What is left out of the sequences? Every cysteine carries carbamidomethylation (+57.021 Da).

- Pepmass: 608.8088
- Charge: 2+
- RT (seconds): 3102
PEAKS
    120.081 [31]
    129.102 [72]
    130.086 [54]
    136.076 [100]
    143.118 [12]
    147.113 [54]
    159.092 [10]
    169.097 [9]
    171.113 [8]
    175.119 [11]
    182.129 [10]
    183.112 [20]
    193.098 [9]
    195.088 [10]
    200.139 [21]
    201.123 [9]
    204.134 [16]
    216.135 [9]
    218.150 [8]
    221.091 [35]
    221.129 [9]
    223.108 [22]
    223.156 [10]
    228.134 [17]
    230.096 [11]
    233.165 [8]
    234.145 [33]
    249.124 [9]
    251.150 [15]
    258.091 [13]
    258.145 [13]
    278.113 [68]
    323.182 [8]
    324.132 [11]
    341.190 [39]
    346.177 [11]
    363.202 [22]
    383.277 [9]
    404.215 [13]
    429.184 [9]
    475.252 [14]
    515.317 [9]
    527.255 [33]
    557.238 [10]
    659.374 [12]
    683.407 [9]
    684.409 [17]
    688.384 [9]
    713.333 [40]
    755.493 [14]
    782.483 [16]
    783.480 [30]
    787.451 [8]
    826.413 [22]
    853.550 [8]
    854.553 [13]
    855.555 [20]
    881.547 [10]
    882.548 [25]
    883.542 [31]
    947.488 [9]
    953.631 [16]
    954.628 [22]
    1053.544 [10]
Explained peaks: 147.113 y1, 204.134 y2, 341.190 y3, 527.255 y5, 713.333 y6, 826.413 y7, 1053.544 y10, 221.091 b2, 278.113 b3, 129.102 y1-H2O, 130.086 y1-NH3, 323.182 y3-H2O, 193.098 a2, 228.134 GGL internal, 324.132 GEH internal, 136.076 Y immonium, 159.092 W immonium
What it could be:
- YGGLLWGEHGK	very strong, 99%
Mods: none
Chemical formula: C57H81N15O15
Precursor mass error: -0.5 ppm
Backbone bonds with an ion: 9 of 10
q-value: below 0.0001
Precursor neutral mass: 1215.603 Da

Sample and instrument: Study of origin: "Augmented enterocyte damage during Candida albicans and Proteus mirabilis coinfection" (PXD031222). Species in the dataset: Candida albicans and Proteus mirabilis HI4320. Experimental condition: strain: HI4320; medium: KBM cell culture medium; treatment: none (unconditioned medium); time: 5 h. Proteins were subjected to digestion with trypsin. Note that the instrument was Q Exactive HF.